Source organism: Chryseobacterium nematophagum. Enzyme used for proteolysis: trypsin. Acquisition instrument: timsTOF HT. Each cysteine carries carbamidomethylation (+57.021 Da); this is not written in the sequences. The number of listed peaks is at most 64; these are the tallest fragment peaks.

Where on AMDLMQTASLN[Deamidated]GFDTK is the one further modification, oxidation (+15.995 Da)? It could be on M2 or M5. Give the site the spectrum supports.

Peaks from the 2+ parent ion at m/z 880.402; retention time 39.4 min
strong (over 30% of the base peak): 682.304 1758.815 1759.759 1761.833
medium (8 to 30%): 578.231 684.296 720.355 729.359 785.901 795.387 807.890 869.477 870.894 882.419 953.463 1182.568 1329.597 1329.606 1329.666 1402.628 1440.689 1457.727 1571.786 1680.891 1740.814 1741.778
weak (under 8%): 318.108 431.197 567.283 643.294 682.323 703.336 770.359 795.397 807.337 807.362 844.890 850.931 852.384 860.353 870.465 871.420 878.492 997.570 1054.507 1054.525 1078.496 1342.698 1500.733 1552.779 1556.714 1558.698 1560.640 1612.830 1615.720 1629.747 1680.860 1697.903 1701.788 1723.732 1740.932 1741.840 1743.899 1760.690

The modification sits at M5, so the peptide is AMDLM[Oxidation]QTASLN[Deamidated]GFDTK. When tested against b3 at 318.108, b4 at 431.197 and y12 at 1329.597, the placement at M5 holds and the placement at M2 does not.

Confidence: 0.98
Peak annotations: 682.30 y6, 882.42 y8, 953.46 y9, 795.39 y7, 1329.60 y12, 1182.57 y11, 578.23 b5, 844.89 y15^2, 1054.51 y10, 431.20 b4, 770.36 y14-H2O^2, 860.35 b8-H2O, 807.34 b7, 1078.50 b10, 567.28 y5, 318.11 b3